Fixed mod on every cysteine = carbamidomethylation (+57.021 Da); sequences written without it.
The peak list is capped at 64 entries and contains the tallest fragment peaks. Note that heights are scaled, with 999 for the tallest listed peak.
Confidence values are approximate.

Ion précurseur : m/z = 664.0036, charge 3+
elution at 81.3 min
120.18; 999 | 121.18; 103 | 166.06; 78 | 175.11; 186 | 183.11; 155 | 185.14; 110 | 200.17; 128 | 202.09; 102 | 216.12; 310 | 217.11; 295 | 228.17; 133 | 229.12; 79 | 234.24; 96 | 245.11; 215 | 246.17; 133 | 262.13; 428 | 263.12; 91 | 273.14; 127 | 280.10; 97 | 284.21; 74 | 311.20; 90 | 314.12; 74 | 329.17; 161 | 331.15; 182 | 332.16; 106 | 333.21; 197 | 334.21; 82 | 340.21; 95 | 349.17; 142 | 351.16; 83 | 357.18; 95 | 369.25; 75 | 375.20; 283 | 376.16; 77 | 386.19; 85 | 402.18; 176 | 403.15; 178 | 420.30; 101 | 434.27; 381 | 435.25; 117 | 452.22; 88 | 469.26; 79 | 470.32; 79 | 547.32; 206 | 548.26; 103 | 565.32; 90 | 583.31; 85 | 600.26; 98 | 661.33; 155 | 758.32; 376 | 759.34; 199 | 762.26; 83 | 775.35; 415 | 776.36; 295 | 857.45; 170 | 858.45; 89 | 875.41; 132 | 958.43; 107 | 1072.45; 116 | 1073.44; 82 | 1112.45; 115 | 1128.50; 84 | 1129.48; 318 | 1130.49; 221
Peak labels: y1 +R at 175.11; y2 +A at 246.17; y3 +S at 333.21; y4 +T at 434.27; y5 +L at 547.32; y6 +N at 661.33; y7 +N[-17.0265] at 758.32; y8 +V at 857.45; y9 +T at 958.43; y10 +N at 1072.45; y11 +G at 1129.48; y11²⁺ at 565.32; b2 +FN at 262.13; b3 +S at 349.17; y2-H2O at 228.17; b2-NH3 at 245.11; b4-H2O at 402.18; b4-NH3 at 403.15; b3-H2O or y6²⁺ at 331.15; immonium F at 120.18; y4+i at 435.25; y7+i at 759.34; y8+i at 858.45; y10+i at 1073.44; y11+i at 1130.49
Proposed peptide: FNSAITNLGNTVN[-17.0265]NLTSAR, tentative; else FNSAITNLGNTVNN[-17.0265]LTSAR, speculative; else FNSAITNLGN[-17.0265]TVNNLTSAR, speculative
Too few site-determining ions to place the modification firmly.

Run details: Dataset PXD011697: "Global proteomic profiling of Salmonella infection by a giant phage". Species of origin: Salmonella phage SPN3US. Experimental condition: material: cells; medium: M9CA medium with glucose. Protease: trypsin. Analysis was carried out on Orbitrap Fusion Lumos. Fragment tolerance: 0.5 m/z.